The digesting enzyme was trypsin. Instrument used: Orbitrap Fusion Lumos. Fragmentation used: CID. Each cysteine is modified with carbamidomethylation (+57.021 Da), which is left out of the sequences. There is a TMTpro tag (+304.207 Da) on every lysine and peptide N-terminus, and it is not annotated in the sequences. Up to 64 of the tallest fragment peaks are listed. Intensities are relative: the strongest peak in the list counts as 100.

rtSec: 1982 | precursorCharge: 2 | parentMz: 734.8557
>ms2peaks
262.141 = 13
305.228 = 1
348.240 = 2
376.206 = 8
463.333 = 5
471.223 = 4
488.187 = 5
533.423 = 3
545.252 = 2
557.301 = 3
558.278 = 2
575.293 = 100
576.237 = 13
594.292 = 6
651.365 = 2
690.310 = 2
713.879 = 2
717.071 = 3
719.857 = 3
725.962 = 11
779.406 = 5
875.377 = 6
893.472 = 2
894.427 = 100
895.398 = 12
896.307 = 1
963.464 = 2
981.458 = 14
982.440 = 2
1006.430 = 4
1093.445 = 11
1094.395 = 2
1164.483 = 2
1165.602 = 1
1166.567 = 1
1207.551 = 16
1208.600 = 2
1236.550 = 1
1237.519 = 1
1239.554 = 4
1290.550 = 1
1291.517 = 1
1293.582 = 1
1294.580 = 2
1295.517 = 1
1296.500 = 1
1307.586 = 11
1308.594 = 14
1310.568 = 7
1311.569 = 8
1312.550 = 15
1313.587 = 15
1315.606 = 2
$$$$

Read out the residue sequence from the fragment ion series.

At charge 2+, a precursor m/z of 734.8557 gives a neutral mass of 1467.697 Da.

We read the y series from the C-terminus, starting from water plus a proton (19.018):
y2 262.141: +243.123 = a gap consistent with R + S
y? 690.310: +428.169 = unidentified residues
y? 875.377: +185.067 = a gap consistent with A + N, or G + Q
y? 1006.430: +131.053 = M
y? 1093.445: +87.015 = S
From: last y ion; to: whole peptide (MH+); difference: 375.26 = A with the terminal +304.21

b ladder, read from the N-terminal end, beginning with a proton (1.007):
b? 651.365: +650.358 = unidentified residues
b? 779.406: +128.041 = Q
b? 894.427: +115.021 = D
b? 981.458: +87.031 = S
b? 1207.551: +226.093 = a gap consistent with E + P
b? 1294.580: +87.029 = S
Step from the final b ion to the whole peptide (MH+ - H2O): 156.11 = R

Across the two ladders, b 651.365 to the complement of y 875.377: 57.03 = G

Sequence with mass gaps: ASMGQDS[226.093 Da]SR.

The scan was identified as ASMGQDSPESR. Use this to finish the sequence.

- PE: calculated 226.095, observed 226.093
The peptide's calculated mass is 1467.695 Da.

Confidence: 99%
Labelled peaks: {"262.14": "y2", "575.29": "y5", "690.31": "y6", "875.38": "y8", "1006.43": "y9", "1093.45": "y10", "651.37": "b4", "779.41": "b5", "894.43": "b6", "981.46": "b7", "1207.55": "b9", "1294.58": "b10", "471.22": "y4-NH3", "963.46": "b7-H2O"}